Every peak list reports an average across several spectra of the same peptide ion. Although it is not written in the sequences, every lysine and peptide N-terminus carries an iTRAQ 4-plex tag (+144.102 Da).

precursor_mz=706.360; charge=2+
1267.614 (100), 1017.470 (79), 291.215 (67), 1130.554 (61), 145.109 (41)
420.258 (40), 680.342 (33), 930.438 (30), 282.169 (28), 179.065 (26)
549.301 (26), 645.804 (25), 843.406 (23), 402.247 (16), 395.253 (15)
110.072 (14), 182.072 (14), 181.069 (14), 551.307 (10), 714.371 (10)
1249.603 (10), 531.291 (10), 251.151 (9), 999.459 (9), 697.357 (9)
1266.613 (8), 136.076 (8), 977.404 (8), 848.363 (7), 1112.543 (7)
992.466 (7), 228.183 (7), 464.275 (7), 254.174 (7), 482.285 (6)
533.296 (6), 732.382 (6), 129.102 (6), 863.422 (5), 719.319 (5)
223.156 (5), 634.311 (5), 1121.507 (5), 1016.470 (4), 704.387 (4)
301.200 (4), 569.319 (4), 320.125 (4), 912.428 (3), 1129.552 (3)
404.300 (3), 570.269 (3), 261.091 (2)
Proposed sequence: HLSSYMEEK (prob. 99%)
Formula: C56[13C]6H98N14[15N]2O19S
Calculated monoisotopic mass: 1410.7057 Da
Explained intensity: 68%
Cleavages seen: 8 of 8
Explained peaks: 110.07 -> imm(H) | 136.08 -> imm(Y) | 145.11 -> cleaved tag | 254.17 -> a1+ | 261.09 -> internal ME | 282.17 -> b1+ | 291.22 -> y1+ | 395.25 -> b2+ | 402.25 -> y2-H2O+ | 420.26 -> y2+ | 464.28 -> b3-H2O+ | 482.29 -> b3+ | 531.29 -> y3-H2O+ | 549.30 -> y3+ | 551.31 -> b4-H2O+ | 569.32 -> b4+ | 680.34 -> y4+ | 697.36 -> p-H2O++ | 704.39 -> a5+ | 714.37 -> b5-H2O+ | 732.38 -> b5+ | 843.41 -> y5+ | 863.42 -> b6+ | 912.43 -> y6-H2O+ | 930.44 -> y6+ | 992.47 -> b7+ | 999.46 -> y7-H2O+ | 1017.47 -> y7+ | 1112.54 -> y8-H2O+ | 1121.51 -> b8+ | 1130.55 -> y8+

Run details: Sample origin: Plasmodium falciparum. Fragmentation type: HCD.